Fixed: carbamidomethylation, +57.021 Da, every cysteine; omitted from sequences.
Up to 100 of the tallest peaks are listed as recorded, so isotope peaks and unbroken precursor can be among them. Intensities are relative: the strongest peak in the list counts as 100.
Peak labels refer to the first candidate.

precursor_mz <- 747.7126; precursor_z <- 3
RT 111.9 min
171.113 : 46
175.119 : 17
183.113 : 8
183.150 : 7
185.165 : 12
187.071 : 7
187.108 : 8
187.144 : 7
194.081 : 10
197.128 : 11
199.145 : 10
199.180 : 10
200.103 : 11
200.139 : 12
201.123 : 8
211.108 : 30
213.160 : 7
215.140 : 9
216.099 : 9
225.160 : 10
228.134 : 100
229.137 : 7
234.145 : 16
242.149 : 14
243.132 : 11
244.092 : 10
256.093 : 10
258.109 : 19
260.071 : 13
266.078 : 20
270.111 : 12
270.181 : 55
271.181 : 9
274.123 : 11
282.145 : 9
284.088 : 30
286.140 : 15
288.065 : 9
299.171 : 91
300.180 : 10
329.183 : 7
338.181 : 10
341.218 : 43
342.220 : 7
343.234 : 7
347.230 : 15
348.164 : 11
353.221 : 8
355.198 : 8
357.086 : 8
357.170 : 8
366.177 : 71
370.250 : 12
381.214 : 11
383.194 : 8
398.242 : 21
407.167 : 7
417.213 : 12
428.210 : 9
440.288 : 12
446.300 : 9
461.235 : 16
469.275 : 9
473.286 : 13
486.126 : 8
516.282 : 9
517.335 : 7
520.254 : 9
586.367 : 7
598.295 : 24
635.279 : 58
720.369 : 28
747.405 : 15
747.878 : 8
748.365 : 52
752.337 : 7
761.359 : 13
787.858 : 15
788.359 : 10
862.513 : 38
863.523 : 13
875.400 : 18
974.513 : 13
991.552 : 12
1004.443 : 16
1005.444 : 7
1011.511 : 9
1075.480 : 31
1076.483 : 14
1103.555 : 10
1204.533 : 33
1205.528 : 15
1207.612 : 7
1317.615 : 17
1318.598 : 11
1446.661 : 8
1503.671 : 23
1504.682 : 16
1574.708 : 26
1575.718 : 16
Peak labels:
461.24 → y(4)
598.30 → y(5) +H
761.36 → y(6) +Y
875.40 → y(7) +N
1004.44 → y(8) +E
1075.48 → y(9) +A
1204.53 → y(10) +E
1317.62 → y(11) +L
1446.66 → y(12) +E
1503.67 → y(13) +G
752.34 → y(13)++
1574.71 → y(14) +A
787.86 → y(14)++
228.13 → b(2) +VQ
299.17 → b(3) +A
398.24 → b(4) +V
201.12 → y(2)-NH3
329.18 → y(3)-NH3
211.11 → b(2)-NH3
282.15 → b(3)-NH3
381.21 → b(4)-NH3
200.14 → a(2)
242.15 → int(AVA)
258.11 → int(AGE)
270.18 → int(AVV)
341.22 → int(AVVA)
229.14 → b(2) M+1
271.18 → int(AVV) M+1
342.22 → int(AVVA) M+1
788.36 → y(14)++ M+1
1005.44 → y(8) M+1
1076.48 → y(9) M+1
1205.53 → y(10) M+1
1504.68 → y(13) M+1
1575.72 → y(14) M+1
ID: VQAVVAVAGELEAENYHDQAK
P(correct): 99%
Modifications: none
Molecular formula: C97H153N27O34
Monoisotopic mass: 2240.1073 Da
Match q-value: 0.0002
Source protein: Spectrin beta chain (unc-70, E0AHA7)
Residues: 533-553
Organism: Caenorhabditis elegans
Neutral mass: 2240.116 Da

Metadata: Species in the dataset: Caenorhabditis elegans and Homo sapiens. Digestion enzyme: trypsin. Instrument used: Q Exactive HF. Fragmentation used: HCD.